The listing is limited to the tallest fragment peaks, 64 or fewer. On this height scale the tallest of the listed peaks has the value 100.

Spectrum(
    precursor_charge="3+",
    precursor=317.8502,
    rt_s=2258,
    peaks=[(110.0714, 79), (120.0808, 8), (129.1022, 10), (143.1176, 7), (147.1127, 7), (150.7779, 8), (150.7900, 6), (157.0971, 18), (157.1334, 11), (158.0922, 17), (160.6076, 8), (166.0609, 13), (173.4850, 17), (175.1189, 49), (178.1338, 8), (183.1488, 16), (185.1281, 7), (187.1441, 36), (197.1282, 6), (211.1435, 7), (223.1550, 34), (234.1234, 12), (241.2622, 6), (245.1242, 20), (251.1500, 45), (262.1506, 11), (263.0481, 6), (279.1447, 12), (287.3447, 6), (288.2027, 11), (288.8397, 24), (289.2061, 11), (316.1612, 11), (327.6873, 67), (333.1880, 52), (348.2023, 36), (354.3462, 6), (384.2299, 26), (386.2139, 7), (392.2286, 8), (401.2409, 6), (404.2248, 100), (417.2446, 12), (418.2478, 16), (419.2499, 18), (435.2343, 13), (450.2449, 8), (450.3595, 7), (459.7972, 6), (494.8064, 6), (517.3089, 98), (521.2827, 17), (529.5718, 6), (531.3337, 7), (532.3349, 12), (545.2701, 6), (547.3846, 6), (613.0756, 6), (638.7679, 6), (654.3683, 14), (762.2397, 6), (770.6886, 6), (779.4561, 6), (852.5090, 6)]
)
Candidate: SPLHLAASR - firm
Modified residues: none | Monoisotopic mass: 950.5298 Da | Mass error: -1.0 ppm | Explained intensity: 67% | Bonds covered: 8 of 8 | Protein: Uncharacterized protein (CHLRE_05g248100v5, A0A2K3DS08) | Residues: 322-330 | Neutral mass: 950.529 Da | Stretches of unproven order: none
Matched peaks: 110.0714 -> immonium H, 157.0971 -> a2, 157.1334 -> int(LA-CO), 158.0922 -> y1-NH3, 175.1189 -> y1, 183.1488 -> int(PL-CO), 185.1281 -> int(LA), 211.1435 -> int(PL), 223.1550 -> int(LH-CO), 245.1242 -> y2-NH3, 251.1500 -> int(LH), 262.1506 -> y2, 288.8397 -> y8+++, 316.1612 -> y3-NH3, 327.6873 -> y6++, 333.1880 -> y3, 348.2023 -> int(PLH), 384.2299 -> y7++, 386.2139 -> y4-H2O, 404.2248 -> y4, 435.2343 -> b4, 517.3089 -> y5, 654.3683 -> y6

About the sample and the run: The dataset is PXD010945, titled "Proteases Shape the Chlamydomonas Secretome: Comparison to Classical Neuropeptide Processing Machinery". The origin of the sample is Chlamydomonas reinhardtii. Soluble mating secretome separated by SDS-PAGE, gel slices in-gel digested with trypsin; nanoUPLC C18 reversed-phase, 3-35% acetonitrile gradient, Orbitrap Fusion DDA; Mascot search. The sample: material: soluble secretome of mating gametes; extract: SDS-PAGE gel slice, tryptic digest. Digest: trypsin. Recorded on Orbitrap Fusion.